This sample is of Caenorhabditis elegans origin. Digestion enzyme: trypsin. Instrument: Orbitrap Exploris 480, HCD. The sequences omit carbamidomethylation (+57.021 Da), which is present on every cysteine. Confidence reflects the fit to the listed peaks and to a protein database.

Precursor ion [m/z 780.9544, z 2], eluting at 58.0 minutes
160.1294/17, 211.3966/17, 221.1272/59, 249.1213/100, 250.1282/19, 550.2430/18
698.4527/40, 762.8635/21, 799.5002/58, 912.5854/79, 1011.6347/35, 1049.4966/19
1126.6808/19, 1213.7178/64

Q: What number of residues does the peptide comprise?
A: 14 residues in total.

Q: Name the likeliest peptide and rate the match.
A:
1. TFVSDVITPTLIVR | 99%

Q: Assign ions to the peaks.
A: a2 = 221.1272, b2 = 249.1213, b5 = 550.2430, y6 = 698.4527, y7 = 799.5002, y8 = 912.5854, y10 = 1126.6808, y11 = 1213.7178

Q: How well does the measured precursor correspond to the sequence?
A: Computed m/z 780.9534, giving +1.3 ppm error.